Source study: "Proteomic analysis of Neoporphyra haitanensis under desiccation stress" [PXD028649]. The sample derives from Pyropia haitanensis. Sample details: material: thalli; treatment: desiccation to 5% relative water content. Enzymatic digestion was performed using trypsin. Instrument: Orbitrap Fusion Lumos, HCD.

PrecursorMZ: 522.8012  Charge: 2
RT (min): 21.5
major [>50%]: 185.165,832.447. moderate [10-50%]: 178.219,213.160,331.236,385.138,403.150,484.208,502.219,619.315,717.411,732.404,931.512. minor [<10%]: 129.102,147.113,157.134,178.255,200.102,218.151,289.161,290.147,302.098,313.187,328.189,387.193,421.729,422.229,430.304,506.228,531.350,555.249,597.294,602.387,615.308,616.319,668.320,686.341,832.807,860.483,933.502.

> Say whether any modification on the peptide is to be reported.
No modifications to list.

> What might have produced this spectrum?
IVDDATVLAK (99%)

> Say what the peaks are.
129.102: y(1)-H2O | 147.113: y(1) | 185.165: a(2) | 213.160: b(2) | 218.151: y(2) | 302.098: int DDA | 328.189: b(3) | 331.236: y(3) | 403.150: int DDAT | 430.304: y(4) | 531.350: y(5) | 597.294: b(6)-H2O | 602.387: y(6) | 615.308: b(6) | 717.411: y(7) | 832.447: y(8) | 931.512: y(9)

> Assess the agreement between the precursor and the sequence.
Since the calculated m/z is 522.8004, the error works out to +1.5 ppm.